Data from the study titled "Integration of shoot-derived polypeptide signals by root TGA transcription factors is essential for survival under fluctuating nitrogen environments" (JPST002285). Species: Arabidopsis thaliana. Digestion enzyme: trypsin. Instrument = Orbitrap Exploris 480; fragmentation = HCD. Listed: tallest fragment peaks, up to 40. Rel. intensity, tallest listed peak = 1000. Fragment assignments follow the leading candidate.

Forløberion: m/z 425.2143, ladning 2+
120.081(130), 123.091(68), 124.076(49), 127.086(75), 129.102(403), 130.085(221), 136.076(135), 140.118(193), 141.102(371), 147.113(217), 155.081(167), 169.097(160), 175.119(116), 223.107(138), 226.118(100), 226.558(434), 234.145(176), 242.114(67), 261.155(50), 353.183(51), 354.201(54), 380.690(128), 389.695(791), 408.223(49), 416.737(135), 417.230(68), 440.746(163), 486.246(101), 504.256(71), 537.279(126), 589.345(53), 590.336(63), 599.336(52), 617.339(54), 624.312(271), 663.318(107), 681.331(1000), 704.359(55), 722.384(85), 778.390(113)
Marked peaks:
120.08 → immonium F
127.09 → int(PG-CO)
141.10 → a2
155.08 → int(PG)
169.10 → b2
175.12 → y1
226.12 → b3
242.11 → int(PGS)
380.69 → y7-H2O²⁺
389.70 → y7²⁺
537.28 → y4
624.31 → y5
663.32 → y6-H2O
681.33 → y6
778.39 → y7
Top hit: APGSFTNR
Confidence in the match: high, 99%
Mods: none
Chemical formula: C36H56N12O12
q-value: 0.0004